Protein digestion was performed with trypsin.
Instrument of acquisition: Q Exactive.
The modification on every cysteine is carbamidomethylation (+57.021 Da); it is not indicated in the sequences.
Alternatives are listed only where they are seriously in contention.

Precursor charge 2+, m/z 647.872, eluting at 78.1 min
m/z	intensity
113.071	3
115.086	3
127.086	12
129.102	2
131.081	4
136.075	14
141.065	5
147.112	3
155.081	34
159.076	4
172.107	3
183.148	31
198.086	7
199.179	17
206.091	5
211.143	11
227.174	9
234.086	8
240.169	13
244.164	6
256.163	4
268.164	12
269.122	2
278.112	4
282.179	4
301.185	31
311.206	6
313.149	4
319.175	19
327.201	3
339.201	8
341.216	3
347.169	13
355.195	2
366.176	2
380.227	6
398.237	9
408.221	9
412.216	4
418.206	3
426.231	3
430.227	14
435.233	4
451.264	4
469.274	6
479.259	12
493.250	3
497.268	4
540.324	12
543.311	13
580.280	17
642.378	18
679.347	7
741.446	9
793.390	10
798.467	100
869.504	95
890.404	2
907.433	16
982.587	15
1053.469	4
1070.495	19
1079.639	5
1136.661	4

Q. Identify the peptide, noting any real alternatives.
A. GTGPIAGVVIEGPK, probability 99%

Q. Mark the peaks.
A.
  147.112 y(1) +K
  244.164 y(2) +P
  301.185 y(3) +G
  430.227 y(4) +E
  543.311 y(5) +I
  642.378 y(6) +V
  741.446 y(7) +V
  798.467 y(8) +G
  869.504 y(9) +A
  982.587 y(10) +I
  1079.639 y(11) +P
  540.324 y(11)^2
  1136.661 y(12) +G
  159.076 b(2) +GT
  313.149 b(4) +GP
  426.231 b(5) +I
  497.268 b(6) +A
  129.102 y(1)-H2O
  412.216 y(4)-H2O
  141.065 b(2)-H2O
  198.086 b(3)-H2O
  408.221 b(5)-H2O
  479.259 b(6)-H2O
  131.081 a(2)
  398.237 a(5)
  469.274 a(6)
  127.086 GP-CO internal
  155.081 GP internal
  183.148 PI-CO internal
  211.143 PI internal
  256.163 GVV internal
  268.164 GPI internal
  282.179 PIA internal
  327.201 AGVV internal
  339.201 GPIA internal
  341.216 IAGV internal
Further peaks fit a co-eluting peptide: LLYNNVSNFGR/2 at m/z 648.84, with b(2) 227.174, y(4) 493.250, y(5) 580.280, y(6) 679.347, y(7) 793.390, y(8) 907.433, y(9) 1070.495